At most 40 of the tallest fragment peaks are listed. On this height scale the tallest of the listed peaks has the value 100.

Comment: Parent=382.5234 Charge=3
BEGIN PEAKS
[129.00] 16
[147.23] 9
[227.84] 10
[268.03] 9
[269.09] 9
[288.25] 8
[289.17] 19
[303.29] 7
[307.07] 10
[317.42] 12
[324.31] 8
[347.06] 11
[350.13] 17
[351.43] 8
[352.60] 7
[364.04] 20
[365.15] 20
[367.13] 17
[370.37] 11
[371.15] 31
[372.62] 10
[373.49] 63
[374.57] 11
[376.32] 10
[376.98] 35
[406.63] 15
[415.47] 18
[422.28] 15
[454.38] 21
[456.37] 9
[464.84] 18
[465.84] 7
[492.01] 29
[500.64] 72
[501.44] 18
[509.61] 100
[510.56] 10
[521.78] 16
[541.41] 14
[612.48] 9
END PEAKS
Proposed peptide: KC(pam)AC(cam)ASHVAK
How sure: 0.90
Modifications: propionamide on C2 and carbamidomethylation on C4
Monoisotopic mass: 1144.5481 Da
Explained intensity: 46%
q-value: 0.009
Order not shown by the fragments: A3-C4
Interpreted peaks: 147.23 (y1) | 268.03 (b4(2+)) | 307.07 (y6(2+)) | 317.42 (y3) | 347.06 (b6(2+)) | 376.98 (precursor-H2O(3+)) | 415.47 (b7(2+)) | 422.28 (y8(2+)) | 454.38 (y4) | 464.84 (b8(2+)) | 500.64 (b9(2+)) | 509.61 (y9(2+)) | 541.41 (y5) | 612.48 (y6)

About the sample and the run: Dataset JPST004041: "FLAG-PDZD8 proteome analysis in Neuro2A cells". Taxon: Mus musculus. Sample details: strain: Neuro2A; material: cells; extract: anti-FLAG immunoprecipitate, SDS-PAGE. Protease: trypsin. Instrument: LTQ Orbitrap. Fragment m/z values are accurate only to about 0.5.